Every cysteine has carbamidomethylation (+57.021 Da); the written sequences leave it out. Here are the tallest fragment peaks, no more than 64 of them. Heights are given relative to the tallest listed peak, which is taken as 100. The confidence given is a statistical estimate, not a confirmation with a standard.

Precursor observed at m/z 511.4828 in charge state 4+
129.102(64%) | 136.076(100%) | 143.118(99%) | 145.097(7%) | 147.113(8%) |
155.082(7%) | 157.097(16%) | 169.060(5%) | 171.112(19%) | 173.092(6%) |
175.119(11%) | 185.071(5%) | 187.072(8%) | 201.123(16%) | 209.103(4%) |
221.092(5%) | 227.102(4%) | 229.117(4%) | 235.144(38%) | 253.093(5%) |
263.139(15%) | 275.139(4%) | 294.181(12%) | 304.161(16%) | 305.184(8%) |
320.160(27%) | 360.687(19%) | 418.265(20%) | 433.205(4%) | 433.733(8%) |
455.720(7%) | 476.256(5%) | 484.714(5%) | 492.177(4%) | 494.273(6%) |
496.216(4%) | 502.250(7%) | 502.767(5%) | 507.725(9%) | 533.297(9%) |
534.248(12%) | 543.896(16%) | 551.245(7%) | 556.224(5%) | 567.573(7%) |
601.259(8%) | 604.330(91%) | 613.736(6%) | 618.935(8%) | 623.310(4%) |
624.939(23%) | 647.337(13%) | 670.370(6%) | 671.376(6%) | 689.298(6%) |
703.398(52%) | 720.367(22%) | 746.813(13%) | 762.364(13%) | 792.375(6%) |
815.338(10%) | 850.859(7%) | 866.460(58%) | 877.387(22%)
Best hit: GIATAHDFESHDDITEER
Confidence in the match: secure, 99%
Chemical formula: C85H127N25O34; Share of listed intensity explained: 30%; Backbone bonds with an ion: 15 of 17; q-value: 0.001
Peak assignments: a2 at 143.118; b2 at 171.112; y1 at 175.119; y2 at 304.161; y3 at 433.205; y8++ at 507.725; y4 at 534.248; y13+++ at 543.896; y9++ at 551.245; y14+++ at 567.573; y15+++ at 601.259; y16+++ at 624.939; y5 at 647.337; y11++ at 689.298; y12++ at 746.813; y6 at 762.364; y13++ at 815.338; y14++ at 850.859; y7 at 877.387

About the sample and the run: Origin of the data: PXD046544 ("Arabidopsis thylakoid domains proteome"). The biological source of the sample is Arabidopsis thaliana. enzyme=trypsin. Mass spectrometer Q Exactive, fragmentation HCD.